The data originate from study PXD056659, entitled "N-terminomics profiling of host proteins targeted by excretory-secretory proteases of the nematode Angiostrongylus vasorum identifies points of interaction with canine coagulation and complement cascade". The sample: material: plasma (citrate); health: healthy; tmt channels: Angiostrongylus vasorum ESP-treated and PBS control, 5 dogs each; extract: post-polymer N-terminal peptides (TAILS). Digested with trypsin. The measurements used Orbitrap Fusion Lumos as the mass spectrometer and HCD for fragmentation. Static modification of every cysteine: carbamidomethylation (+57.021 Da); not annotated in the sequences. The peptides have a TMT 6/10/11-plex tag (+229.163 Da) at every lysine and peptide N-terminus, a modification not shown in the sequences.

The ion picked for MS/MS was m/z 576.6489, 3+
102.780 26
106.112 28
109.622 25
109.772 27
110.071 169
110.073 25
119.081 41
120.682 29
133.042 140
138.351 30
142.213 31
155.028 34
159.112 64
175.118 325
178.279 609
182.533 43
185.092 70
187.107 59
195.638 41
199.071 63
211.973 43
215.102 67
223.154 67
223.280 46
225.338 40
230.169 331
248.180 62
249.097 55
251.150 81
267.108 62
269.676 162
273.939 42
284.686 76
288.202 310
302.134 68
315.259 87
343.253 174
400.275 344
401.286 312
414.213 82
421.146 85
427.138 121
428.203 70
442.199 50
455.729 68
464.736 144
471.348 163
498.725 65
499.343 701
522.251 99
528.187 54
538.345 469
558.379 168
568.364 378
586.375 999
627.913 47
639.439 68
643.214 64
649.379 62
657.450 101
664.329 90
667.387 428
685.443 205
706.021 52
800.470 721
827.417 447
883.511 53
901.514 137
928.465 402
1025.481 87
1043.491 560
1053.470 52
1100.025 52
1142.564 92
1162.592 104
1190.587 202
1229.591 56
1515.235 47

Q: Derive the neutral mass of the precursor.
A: The expression (m/z − 1.00728) × 3 evaluates to 1726.925 Da.

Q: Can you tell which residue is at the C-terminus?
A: Arginine (R).

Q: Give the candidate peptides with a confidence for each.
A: LGVSVDTCEHILR [99%]

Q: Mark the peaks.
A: {"b4": 586.375, "b6": 800.470, "b3": 499.343, "y8": 1043.491, "y4": 538.345, "y6": 827.417, "y5": 667.387, "y7": 928.465, "b4-H2O": 568.364, "b2": 400.275, "whole tag": 230.169, "y1": 175.118, "y3": 401.286, "y2": 288.202, "b5": 685.443, "b9": 1190.587, "b1": 343.253, "imm H": 110.071, "a4": 558.379, "a3": 471.348, "y4++": 269.676, "y7++": 464.736, "imm C(cam)": 133.042, "b7": 901.514, "internal CEH": 427.138, "a9": 1162.592, "a5": 657.450, "y8++": 522.251, "y9": 1142.564, "b10++": 664.329, "a1": 315.259, "y8-H2O": 1025.481, "y6++": 414.213, "internal HI": 251.150, "y7-H2O++": 455.729, "internal SVD": 302.134, "internal VD": 215.102, "internal HI-CO": 223.154, "internal VS-CO": 159.112, "internal EH": 267.108, "y5-H2O": 649.379, "internal VS": 187.107, "y10": 1229.591, "internal EH-H2O": 249.097, "internal TCEH": 528.187, "b7-H2O": 883.511}

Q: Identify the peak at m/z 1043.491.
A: m/z 1043.491 is due to y8, that is, the last 8 residues (DTCEHILR), charge 1+.

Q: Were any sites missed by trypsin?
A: The peptide contains none.